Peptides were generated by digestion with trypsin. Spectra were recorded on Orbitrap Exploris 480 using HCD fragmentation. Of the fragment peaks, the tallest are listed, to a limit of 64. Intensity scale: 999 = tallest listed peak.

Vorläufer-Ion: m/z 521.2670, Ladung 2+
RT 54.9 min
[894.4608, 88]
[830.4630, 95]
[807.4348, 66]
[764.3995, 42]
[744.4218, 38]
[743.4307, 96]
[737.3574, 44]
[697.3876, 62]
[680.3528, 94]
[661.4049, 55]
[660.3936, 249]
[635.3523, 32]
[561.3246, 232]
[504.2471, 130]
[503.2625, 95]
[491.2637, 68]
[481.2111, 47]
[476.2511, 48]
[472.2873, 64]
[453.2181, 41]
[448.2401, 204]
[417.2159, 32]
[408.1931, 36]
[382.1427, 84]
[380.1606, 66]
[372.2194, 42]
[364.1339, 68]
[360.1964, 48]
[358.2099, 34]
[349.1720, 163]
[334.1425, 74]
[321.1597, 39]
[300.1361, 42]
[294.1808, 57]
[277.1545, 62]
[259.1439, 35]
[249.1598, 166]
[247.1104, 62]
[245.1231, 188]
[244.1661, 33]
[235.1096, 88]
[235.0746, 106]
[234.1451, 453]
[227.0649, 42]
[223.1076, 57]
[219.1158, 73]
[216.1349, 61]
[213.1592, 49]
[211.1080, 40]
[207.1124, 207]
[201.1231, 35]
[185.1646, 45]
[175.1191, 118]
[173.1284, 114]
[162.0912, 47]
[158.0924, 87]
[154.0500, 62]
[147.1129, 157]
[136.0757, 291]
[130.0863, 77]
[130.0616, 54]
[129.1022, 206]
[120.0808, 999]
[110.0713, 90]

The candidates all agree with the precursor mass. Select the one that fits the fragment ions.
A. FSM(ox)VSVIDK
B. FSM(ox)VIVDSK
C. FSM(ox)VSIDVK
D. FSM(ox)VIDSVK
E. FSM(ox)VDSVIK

Option B. Matches among the b and y ions: 8 for A, 11 for B, 8 for C, 9 for D and 8 for E.

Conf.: 0.99
Peak labels:
y(1)	147.1129
y(2)	234.1451
y(3)	349.1720
y(4)	448.2401
y(5)	561.3246
y(6)	660.3936
y(7)	807.4348
y(8)	894.4608
b(2)	235.1096
b(3)	382.1427
b(4)	481.2111
y(1)-H2O	129.1022
y(1)-NH3	130.0863
y(2)-H2O	216.1349
y(7)-CH4SO	743.4307
y(8)-CH4SO	830.4630
b(3)-H2O	364.1339
b(4)-CH4SO	417.2159
a(2)	207.1124
a(4)	453.2181
int. VI-CO	185.1646
int. VI	213.1592
int. M(ox)V-CO	219.1158
int. SM(ox)	235.0746
int. M(ox)V	247.1104
int. SM(ox)V	334.1425
int. M(ox)VI	360.1964
immonium F	120.0808